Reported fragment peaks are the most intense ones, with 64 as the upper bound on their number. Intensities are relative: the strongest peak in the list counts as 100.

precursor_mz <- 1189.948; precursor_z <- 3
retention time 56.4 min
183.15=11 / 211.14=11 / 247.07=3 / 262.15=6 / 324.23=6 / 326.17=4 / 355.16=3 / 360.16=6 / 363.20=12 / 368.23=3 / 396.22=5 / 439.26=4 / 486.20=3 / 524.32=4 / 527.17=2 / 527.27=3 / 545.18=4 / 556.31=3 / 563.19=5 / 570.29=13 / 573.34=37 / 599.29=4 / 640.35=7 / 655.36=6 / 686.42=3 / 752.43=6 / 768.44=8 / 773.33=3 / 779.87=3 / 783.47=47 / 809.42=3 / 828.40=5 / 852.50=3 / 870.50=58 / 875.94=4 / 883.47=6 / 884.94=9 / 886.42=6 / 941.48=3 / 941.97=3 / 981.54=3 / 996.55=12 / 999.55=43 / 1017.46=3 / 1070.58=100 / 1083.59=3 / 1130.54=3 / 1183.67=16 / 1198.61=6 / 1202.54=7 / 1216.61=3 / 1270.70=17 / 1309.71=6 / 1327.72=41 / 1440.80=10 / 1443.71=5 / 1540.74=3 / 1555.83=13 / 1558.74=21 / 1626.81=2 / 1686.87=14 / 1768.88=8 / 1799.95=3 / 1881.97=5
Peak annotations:
y2 +SR 262.15
y3 +T 363.20
y5 +PI 573.34
y6 +L 686.42
y7 +P 783.47
y8 +S 870.50
y9 +E 999.55
y10 +A 1070.58
y11 +I 1183.67
y12 +S 1270.70
y13 +G 1327.72
y14 +L 1440.80
y15 +D 1555.83
y16 +M 1686.87
y17 +I 1799.95
b7 752.43
b8 +M 883.47
b9 +I 996.55
b10 +S 1083.59
b11 +D 1198.61
b14 +SGT 1443.71
b15 +D 1558.74
b15++ 779.87
b16++ +P 828.40
b17 +I 1768.88
b17++ 884.94
b18 +I 1881.97
b18++ 941.48
y5-NH3 556.31
y9-H2O 981.54
y13-H2O 1309.71
y13-H2O++ 655.36
b15-H2O 1540.74
b17-H2O++ 875.94
int. PI-CO 183.15
int. PI 211.14
int. MD 247.07
int. PII 324.23
int. DPI 326.17
int. IMD 360.16
int. PANI 396.22
int. DPII 439.26
int. PANIM 527.27
int. PIIMD 570.29
int. PANIMI 640.35
Assignment: DIKPANIMISDSGTDPIIMDLGSIAESPLPITSR, 99%
Mods: none
Share of listed intensity explained: 89%
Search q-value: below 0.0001
Protein match: non-specific serine/threonine protein kinase (CTHT_0053150, G0SDV7)
Position in protein: 236-269

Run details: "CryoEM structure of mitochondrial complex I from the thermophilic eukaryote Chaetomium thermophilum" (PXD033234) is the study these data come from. Source species: Thermochaetoides thermophila. Experimental condition: material: purified mitochondrial complex I. Digested with trypsin. Run on Orbitrap Fusion Lumos, fragmented with HCD.